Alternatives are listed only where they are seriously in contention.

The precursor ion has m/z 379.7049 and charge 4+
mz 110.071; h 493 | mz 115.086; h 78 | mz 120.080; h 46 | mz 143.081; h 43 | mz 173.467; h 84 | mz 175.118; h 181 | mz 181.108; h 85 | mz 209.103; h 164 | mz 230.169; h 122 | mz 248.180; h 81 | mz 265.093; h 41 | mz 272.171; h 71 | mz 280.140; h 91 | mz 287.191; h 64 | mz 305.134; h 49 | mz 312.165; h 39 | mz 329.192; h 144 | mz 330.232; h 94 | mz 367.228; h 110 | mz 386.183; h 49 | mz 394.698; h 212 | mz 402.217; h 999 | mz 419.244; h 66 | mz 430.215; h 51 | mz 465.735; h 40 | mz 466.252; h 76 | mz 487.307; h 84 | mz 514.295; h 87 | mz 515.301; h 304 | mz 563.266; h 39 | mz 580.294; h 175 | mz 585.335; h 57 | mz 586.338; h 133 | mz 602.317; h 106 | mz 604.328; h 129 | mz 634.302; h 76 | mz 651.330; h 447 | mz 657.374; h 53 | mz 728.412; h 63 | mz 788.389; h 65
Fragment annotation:
m/z 175.118: y1
m/z 272.171: y2
m/z 329.192: y3
m/z 466.252: y4
m/z 580.294: y5
m/z 651.330: y6
m/z 788.389: y7
m/z 394.698: y7(2+)
m/z 430.215: y8(2+)
m/z 465.735: y9(2+)
m/z 287.191: b1
m/z 402.217: b2
m/z 515.301: b3
m/z 586.338: b4
m/z 657.374: b5
m/z 728.412: b6
m/z 312.165: y3-NH3
m/z 563.266: y5-NH3
m/z 634.302: y6-NH3
m/z 386.183: y7-NH3(2+)
m/z 487.307: a3
m/z 115.086: AA-CO internal
m/z 143.081: AA internal
m/z 181.108: AH-CO internal
m/z 209.103: AH internal
m/z 280.140: AAH internal
m/z 110.071: imm(H)
m/z 230.169: tag ion
Putative IDs:
  (tmt)-GDIAAAHANHGPR - almost certain, 99%
Modifications: a TMT 6/10/11-plex tag on the N-terminus
Chemical formula: C61[13C]4H103N22[15N]O19
Calculated mass: 1514.7905 Da
Mass error: -0.0 ppm
Explained intensity: 82%
Bonds covered: 12 of 12
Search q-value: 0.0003
Protein's organism: Chaetomium thermophilum
Observed mass: 1514.790 Da
Order not fixed by the main ion series: none

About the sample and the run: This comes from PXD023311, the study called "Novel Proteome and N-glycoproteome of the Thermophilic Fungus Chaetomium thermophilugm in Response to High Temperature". The sample is from Thermochaetoides thermophila. Experimental condition: strain: CGMCC 3.17990; material: mycelium; medium: CCM medium; time: 3 days growth; temperature: 30, 50 and 55 °C mixed in one TMT set; fraction: 17. Protease used: trypsin. Mass spectrometer: Q Exactive Plus. Fragmentation method: HCD.